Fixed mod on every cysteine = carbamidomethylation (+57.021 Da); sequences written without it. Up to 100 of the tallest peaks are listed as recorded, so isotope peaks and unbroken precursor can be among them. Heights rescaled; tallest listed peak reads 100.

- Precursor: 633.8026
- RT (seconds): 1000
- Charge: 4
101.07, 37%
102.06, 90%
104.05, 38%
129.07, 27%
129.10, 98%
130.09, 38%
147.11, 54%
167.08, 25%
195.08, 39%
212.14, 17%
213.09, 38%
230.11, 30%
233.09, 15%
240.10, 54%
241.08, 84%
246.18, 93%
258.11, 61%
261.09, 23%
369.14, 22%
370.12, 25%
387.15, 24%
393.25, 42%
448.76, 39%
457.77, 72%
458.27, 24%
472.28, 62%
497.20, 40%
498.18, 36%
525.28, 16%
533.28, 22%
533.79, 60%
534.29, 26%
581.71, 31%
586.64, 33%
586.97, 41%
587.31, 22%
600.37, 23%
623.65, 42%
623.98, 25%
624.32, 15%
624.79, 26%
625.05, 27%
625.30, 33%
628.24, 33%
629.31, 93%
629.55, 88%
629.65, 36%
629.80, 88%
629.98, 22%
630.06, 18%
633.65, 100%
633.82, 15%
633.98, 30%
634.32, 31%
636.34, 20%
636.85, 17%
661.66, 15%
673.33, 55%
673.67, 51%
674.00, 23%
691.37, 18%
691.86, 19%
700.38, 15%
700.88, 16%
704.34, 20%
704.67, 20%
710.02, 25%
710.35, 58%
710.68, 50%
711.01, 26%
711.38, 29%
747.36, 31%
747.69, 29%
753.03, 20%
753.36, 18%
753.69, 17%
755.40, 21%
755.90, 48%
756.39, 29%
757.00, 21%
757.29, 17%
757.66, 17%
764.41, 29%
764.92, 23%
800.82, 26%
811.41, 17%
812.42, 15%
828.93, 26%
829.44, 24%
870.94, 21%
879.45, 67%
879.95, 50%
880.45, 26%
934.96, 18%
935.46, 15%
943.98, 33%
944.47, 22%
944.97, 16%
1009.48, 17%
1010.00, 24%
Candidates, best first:
* QEEQMETEQQNKDEGKKPEVK	99%
Modifications: none | Elemental formula: C103H170N30O42S | Share of listed intensity explained: 65% | Measured neutral mass: 2531.181 Da | Order not shown by the fragments: Q1-E2, N11-D13, G15-K16, P18-E19
Ion assignments: 129.10: y1-H2O; 246.18: y2; 629.31: prec-H2O++++; 102.06: imm. E; 629.80: prec-NH3++++ iso1; 629.55: prec-NH3++++; 241.08: b2-NH3; 457.77: y8++; 879.45: y15++; 472.28: y4; 258.11: b2; 673.33: y17+++; 147.11: y1; 240.10: b2-H2O; 673.67: y17+++ iso1; 879.95: y15++ iso1; 755.90: y13-NH3++; 393.25: y7++; 586.97: y15+++ iso1; 497.20: b4-H2O; 448.76: y8-H2O++; 104.05: imm. M; 130.09: y1-NH3; 101.07: a1; 629.65: y16+++; 498.18: b4-NH3; 586.64: y15+++; 628.24: b5-H2O; 943.98: y16++; 230.11: a2; 756.39: y13-NH3++ iso1; 764.41: y13++; 800.82: b13-H2O++; 880.45: y15++ iso2; 828.93: y14++; 370.12: b3-NH3; 458.27: y8++ iso1; 387.15: b3; 829.44: y14++ iso1; 600.37: y5; 674.00: y17+++ iso2; 261.09: ME internal; 764.92: y13++ iso1; 369.14: b3-H2O; 629.98: y16+++ iso1; 587.31: y15+++ iso2; 870.94: y15-NH3++; 755.40: y13-H2O++; 636.34: y11++; 691.86: y12-NH3++; 691.37: y12-H2O++; 636.85: y11++ iso1; 700.88: y12++ iso1; 700.38: y12++; 233.09: ME-CO internal

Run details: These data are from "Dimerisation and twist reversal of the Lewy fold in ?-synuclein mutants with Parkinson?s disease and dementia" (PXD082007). Biological source: Homo sapiens. Sample details: material: brain; extract: sarkosyl-insoluble fraction; method: label-free LC-MS/MS, Q Exactive Plus. Proteins were subjected to digestion with trypsin. MS2 fragmentation method: HCD.